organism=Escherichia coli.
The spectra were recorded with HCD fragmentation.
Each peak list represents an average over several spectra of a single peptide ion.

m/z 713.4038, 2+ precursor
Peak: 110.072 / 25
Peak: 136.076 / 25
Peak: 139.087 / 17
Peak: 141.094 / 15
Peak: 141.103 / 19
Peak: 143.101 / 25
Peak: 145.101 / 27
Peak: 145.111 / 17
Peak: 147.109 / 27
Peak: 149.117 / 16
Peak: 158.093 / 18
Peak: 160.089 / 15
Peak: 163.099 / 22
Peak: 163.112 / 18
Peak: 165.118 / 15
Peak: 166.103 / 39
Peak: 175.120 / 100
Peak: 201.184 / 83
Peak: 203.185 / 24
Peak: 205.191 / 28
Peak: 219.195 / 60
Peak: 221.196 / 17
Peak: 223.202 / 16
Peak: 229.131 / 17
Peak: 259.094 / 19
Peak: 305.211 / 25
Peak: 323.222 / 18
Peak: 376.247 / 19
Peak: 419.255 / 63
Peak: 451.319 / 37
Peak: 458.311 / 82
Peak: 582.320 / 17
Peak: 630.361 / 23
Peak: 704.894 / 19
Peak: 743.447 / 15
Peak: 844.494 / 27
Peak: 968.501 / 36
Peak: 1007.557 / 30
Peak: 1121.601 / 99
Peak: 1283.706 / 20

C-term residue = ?
Arginine (R)

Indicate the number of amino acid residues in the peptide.
It contains 10 residues.

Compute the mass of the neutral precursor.
From (m/z − 1.00728) × 2 we get 1424.793 Da.

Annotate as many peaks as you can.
{"y1 +R": 175.120, "y4 +VIA": 458.311, "y6 +GD": 630.361, "y7 +I": 743.447, "y8 +T": 844.494, "y9 +Y": 1007.557, "b1 +(+304.21)-N": 419.255, "b2 +Y": 582.320, "b6": 968.501, "y1-NH3": 158.093, "y2-NH3": 229.131, "prec-NH3++": 704.894, "Imm-Y": 136.076, "tag ion": 305.211}

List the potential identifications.
(+304.21)-NYTIGDVIAR
Confidence: 99%
Alternatives: none

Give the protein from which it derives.
Leucine--tRNA ligase (leuS, P07813), residues 55 to 64.

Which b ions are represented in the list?
b1, b2 and b6.

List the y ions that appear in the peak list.
y1, y4, y6, y7, y8 and y9.

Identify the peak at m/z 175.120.
m/z: 175.120 | Ion: y1 | Description: the last residue (R), charge 1+